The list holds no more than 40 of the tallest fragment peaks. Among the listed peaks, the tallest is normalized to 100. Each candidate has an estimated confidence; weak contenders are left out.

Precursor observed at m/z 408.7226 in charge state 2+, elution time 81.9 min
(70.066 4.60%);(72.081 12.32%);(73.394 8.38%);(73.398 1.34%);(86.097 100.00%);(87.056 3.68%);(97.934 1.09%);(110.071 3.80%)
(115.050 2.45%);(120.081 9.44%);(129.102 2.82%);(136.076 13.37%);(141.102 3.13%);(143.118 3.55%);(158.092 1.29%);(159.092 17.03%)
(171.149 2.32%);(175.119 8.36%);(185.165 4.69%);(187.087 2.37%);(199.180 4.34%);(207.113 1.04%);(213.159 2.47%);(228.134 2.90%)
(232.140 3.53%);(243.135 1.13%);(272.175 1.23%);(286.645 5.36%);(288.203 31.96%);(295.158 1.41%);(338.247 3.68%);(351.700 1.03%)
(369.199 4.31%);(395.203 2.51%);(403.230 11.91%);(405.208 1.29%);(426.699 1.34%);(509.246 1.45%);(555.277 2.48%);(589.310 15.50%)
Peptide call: GGLWDIR (high)
Elemental formula: C37H57N11O10; Calculated mass: 815.4290 Da; Bond coverage: 5 of 6; Taxon: Nematostella vectensis; Measured neutral mass: 815.431 Da
Fragment ions:
m/z 175.119: y1
m/z 288.203: y2
m/z 403.230: y3
m/z 589.310: y4
m/z 295.158: y4^2+
m/z 351.700: y5^2+
m/z 115.050: b2
m/z 228.134: b3
m/z 158.092: y1-NH3
m/z 286.645: y4-NH3^2+
m/z 87.056: a2
m/z 86.097: Imm-L/I
m/z 159.092: Imm-W

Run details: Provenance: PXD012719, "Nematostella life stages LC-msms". The specimen is from Nematostella vectensis. The protease used was trypsin. Acquired on Q Exactive with HCD.